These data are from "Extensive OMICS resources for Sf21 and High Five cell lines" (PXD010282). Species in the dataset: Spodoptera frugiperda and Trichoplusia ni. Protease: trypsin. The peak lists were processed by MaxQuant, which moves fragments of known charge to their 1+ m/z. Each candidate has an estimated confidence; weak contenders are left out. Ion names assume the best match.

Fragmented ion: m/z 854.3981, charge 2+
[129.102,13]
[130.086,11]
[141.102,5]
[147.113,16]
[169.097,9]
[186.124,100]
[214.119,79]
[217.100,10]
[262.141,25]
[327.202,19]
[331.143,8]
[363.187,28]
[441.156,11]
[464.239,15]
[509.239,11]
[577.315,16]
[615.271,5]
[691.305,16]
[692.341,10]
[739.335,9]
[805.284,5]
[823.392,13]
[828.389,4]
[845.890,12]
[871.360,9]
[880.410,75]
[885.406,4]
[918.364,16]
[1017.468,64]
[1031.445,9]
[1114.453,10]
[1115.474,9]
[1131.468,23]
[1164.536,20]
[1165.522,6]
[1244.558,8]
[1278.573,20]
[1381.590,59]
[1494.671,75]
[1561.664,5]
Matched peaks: {"y1-H2O": 129.102, "y1-NH3": 130.086, "y1": 147.113, "a2": 186.124, "b2": 214.119, "internal LC": 217.100, "y2": 262.141, "b3": 327.202, "internal LCN": 331.143, "y3": 363.187, "internal HGMD": 441.156, "y4": 464.239, "y9++": 509.239, "y5": 577.315, "y12++": 691.305, "y6": 692.341, "y13-NH3++": 739.335, "y7": 823.392, "b7": 828.389, "parent-NH3++": 845.890, "y8": 880.410, "b8": 885.406, "y9": 1017.468, "b10-NH3": 1114.453, "b10": 1131.468, "y10": 1164.536, "b11": 1244.558, "y11": 1278.573, "y12": 1381.590, "y13": 1494.671, "b14": 1561.664}
Call: NVLCNFHGMDLTTDK (99%)
Elemental formula: C72H114N20O24S2
Error: +3.5 ppm
Bonds covered: 13 of 14
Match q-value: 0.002
Source protein: Small ribosomal subunit protein eS1 (Q95V35)
Residues: 98-112